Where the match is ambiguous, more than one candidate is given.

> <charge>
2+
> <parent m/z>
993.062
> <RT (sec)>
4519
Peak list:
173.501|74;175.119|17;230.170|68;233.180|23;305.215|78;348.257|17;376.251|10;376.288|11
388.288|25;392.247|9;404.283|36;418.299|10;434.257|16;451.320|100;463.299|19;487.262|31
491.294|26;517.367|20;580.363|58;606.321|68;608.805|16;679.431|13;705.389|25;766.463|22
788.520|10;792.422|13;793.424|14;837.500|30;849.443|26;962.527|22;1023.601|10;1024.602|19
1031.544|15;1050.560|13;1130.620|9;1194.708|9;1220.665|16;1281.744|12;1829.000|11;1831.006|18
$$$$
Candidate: [+304.2071]-WDVSGISVASVEK[+304.2071]
Confidence: 99%
Molecular formula: C77[13C]14H147N17[15N]4O27 | Theoretical neutral mass: 1984.1126 Da | Backbone bonds with an ion: 11 of 12
Fragment matches: 451.320 (y1), 580.363 (y2), 679.431 (y3), 766.463 (y4), 837.500 (y5), 1023.601 (y7), 491.294 (b1), 606.321 (b2), 705.389 (b3), 792.422 (b4), 849.443 (b5), 962.527 (b6), 1031.544 (b7-H2O), 1130.620 (b8-H2O), 463.299 (a1), 305.215 (intact tag)

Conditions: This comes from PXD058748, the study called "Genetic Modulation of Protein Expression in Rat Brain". The material is from Rattus norvegicus. The sample: material: whole brain. Proteolysis was carried out with trypsin. These are HCD spectra acquired on Orbitrap Fusion.